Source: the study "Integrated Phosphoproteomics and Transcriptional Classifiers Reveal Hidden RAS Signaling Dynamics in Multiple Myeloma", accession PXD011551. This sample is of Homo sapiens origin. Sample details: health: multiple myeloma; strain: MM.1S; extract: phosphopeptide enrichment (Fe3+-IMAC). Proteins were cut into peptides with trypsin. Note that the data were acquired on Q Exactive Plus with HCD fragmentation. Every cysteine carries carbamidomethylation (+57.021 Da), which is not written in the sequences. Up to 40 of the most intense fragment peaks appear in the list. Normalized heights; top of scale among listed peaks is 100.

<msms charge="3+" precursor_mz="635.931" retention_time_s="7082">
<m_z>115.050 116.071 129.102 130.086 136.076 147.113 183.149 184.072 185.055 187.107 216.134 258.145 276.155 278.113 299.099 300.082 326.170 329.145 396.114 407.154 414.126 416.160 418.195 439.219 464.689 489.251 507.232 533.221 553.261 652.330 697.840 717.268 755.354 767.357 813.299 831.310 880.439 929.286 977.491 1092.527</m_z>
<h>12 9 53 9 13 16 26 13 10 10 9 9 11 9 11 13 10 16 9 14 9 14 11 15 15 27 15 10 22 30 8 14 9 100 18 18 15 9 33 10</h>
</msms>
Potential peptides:
#1 GGS(ph)DDSSKDPIDVNYEK | very high
PTMs: phosphorylation on S3
Elemental formula: C75H117N20O36P
Calculated monoisotopic mass: 1904.7677 Da
Taxon: Homo sapiens
Annotated peaks:
ion	m/z
y1	147.113
y2	276.155
y3	439.219
y4	553.261
y5	652.330
y6	767.357
y7	880.439
y8	977.491
y8²⁺	489.251
y9	1092.527
y12²⁺	697.840
y13²⁺	755.354
b2	115.050
b9	929.286
y1-H2O	129.102
y1-NH3	130.086
y2-H2O	258.145
b3-H3PO4	184.072
b4-H3PO4	299.099
b5-H3PO4	414.126
b9-H3PO4	831.310
b9-H3PO4²⁺	416.160
b10-H3PO4²⁺	464.689
int. SK	216.134
int. NY	278.113
int. DPI	326.170
int. DVN	329.145
int. NYE	407.154
int. DSSK	418.195
Imm-Y	136.076